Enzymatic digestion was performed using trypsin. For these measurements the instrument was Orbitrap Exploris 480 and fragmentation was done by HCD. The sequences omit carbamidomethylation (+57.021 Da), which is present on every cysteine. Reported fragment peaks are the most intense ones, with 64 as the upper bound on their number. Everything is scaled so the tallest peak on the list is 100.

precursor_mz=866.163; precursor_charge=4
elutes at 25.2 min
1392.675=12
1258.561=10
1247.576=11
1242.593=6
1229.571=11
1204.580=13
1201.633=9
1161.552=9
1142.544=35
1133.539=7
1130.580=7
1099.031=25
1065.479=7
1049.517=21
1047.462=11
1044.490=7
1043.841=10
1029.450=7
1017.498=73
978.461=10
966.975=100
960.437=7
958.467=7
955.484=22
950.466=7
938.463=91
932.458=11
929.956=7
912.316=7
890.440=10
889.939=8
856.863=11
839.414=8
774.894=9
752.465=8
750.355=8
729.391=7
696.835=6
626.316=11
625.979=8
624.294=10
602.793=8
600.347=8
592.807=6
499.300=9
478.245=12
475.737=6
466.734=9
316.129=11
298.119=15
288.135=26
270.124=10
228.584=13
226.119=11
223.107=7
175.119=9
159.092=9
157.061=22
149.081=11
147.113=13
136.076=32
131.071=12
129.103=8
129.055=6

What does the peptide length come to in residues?
30 residues long.

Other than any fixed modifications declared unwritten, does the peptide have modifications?
No modifications to list.

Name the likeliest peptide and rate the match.
* EWPQTHQASISYTGPTERPPNEPEETPVQR: very strong

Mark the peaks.
ion	m/z
immonium Y	136.076
immonium W	159.092
y1	175.119
internal-PQ	226.119
a2	288.135
b2-H2O	298.119
b2	316.129
y8^2	478.245
y4	499.300
y5	600.347
b11-H2O^2	624.294
y16^3	625.979
y16^3 M+1	626.316
y12^2	696.835
y6	729.391
y13^2	774.894
y14^2	839.414
y15^2	889.939
y15^2 M+1	890.440
y16-NH3^2	929.956
y16^2	938.463
y8	955.484
y17-NH3^2	958.467
b8-H2O	960.437
y17^2	966.975
y18^2	1017.498
b9-H2O	1047.462
y28^3	1049.517
b9	1065.479
y19^2	1099.031
y20-H2O^2	1133.539
y20^2	1142.544
y22^2	1242.593
b11-H2O	1247.576
y12	1392.675

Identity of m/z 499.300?
mz=499.300; ion=y4; description=the last 4 residues (PVQR), charge 1+

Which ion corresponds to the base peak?
m/z 966.975 = y17^2; the last 17 residues (GPTERPPNEPEETPVQR), charge 2+.

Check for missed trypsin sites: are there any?
Missed sites: 0.

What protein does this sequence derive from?
Acylglycerol kinase, mitochondrial (AGK, Q53H12), residues 243 to 272.